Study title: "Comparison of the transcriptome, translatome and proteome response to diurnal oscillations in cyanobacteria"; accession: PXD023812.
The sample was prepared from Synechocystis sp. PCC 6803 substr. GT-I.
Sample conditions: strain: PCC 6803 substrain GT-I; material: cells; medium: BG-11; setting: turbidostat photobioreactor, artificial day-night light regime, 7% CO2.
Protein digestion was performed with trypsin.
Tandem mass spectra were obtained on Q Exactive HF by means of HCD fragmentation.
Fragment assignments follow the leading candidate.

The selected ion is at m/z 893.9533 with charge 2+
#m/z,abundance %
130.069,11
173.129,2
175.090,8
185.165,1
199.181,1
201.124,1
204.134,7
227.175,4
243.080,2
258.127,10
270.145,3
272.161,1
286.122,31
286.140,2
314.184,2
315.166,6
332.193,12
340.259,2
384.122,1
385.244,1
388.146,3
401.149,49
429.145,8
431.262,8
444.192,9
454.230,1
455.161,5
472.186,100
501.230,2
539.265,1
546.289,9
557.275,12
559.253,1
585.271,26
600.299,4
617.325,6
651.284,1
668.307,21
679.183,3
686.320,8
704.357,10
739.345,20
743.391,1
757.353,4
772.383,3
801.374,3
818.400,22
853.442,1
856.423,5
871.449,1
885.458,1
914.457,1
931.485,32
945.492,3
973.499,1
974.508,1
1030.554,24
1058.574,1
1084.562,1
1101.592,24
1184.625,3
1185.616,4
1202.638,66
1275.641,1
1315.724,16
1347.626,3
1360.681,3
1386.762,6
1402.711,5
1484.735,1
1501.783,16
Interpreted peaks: 204.134 -> y2+ +GK | 332.193 -> y3+ +Q | 431.262 -> y4+ +V | 546.289 -> y5+ +D | 617.325 -> y6+ +A | 704.357 -> y7+ +S | 818.400 -> y8+ +N | 931.485 -> y9+ +I | 1030.554 -> y10+ +V | 1101.592 -> y11+ +A | 1202.638 -> y12+ +T | 1315.724 -> y13+ +I | 1386.762 -> y14+ +A | 1501.783 -> y15+ +D | 286.122 -> b2+ +[+26.0157]-MQ | 401.149 -> b3+ +D | 472.186 -> b4+ +A | 585.271 -> b5+ +I | 686.320 -> b6+ +T | 757.353 -> b7+ +A | 856.423 -> b8+ +V | 314.184 -> y3-H2O+ | 315.166 -> y3-NH3+ | 600.299 -> y6-NH3+ | 801.374 -> y8-NH3+ | 914.457 -> y9-NH3+ | 1084.562 -> y11-NH3+ | 1184.625 -> y12-H2O+ | 1185.616 -> y12-NH3+ | 384.122 -> b3-NH3+ | 455.161 -> b4-NH3+ | 668.307 -> b6-H2O+ | 739.345 -> b7-H2O+ | 130.069 -> a1+ | 258.127 -> a2+ | 444.192 -> a4+ | 557.275 -> a5+ | 272.161 -> internal TAV | 286.140 -> internal ADV | 385.244 -> internal ITAV | 388.146 -> internal NSAD
Likeliest peptide: [+26.0157]-MQDAITAVINSADVQGK
ID confidence: 0.90
Could also be: none found
Mods: an acetaldehyde adduct on the N-terminus
Calculated monoisotopic mass: 1785.8931 Da
Mass error: -0.6 ppm
Intensity explained: 90%
Bonds covered: 14 of 16
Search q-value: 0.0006
Residues whose order the peaks leave open: M1-Q2, G16-K17